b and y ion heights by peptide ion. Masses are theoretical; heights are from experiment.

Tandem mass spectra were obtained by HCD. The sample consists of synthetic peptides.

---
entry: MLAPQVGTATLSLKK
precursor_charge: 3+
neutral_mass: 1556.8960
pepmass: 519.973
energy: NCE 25
data:
  245.132: 24  # b_2
  316.169: 12  # b_3
  459.785: 1  # y_9++
  475.324: 2  # y_4
  541.280: 3  # b_5
  573.348: 2  # y_11++
  621.874: 78  # y_12++
  657.393: 100  # y_13++
  689.456: 3  # y_6
  713.935: 23  # y_14++
  760.493: 3  # y_7
  861.540: 2  # y_8
  918.562: 8  # y_9
  1017.630: 4  # y_10

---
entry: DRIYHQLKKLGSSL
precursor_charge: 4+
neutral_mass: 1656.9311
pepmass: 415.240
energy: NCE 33
data:
  110.071: 70  # immonium H
  132.102: 100  # y_1
  219.134: 13  # y_2
  229.119: 2  # b_5+++
  272.135: 15  # b_2
  343.174: 36  # b_5++
  385.219: 17  # b_3
  394.896: 3  # b_9+++
  407.204: 73  # b_6++
  423.276: 3  # y_8++
  432.591: 3  # b_10+++
  451.598: 7  # b_11+++
  463.746: 15  # b_7++
  480.609: 14  # b_12+++
  509.619: 36  # b_13+++
  527.793: 7  # b_8++
  548.283: 46  # b_4
  555.835: 3  # y_10++
  591.841: 2  # b_9++
  648.383: 2  # b_10++
  676.893: 3  # b_11++
  685.342: 41  # b_5
  720.410: 2  # b_12++
  813.400: 5  # b_6
  926.484: 4  # b_7

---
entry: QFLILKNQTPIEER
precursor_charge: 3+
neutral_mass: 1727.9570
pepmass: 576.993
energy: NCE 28
data:
  175.119: 4  # y_1
  276.134: 9  # b_2
  304.162: 8  # y_2
  322.174: 21  # y_5++
  372.698: 5  # y_6++
  389.218: 8  # b_3
  429.266: 2  # b_7++
  433.204: 8  # y_3
  502.302: 4  # b_4
  546.288: 9  # y_4
  557.796: 12  # y_9++
  614.338: 13  # y_10++
  643.341: 100  # y_5
  670.880: 5  # y_11++
  727.422: 10  # y_12++
  744.389: 28  # y_6
  872.447: 15  # y_7
  1114.585: 2  # y_9
  1227.669: 2  # y_10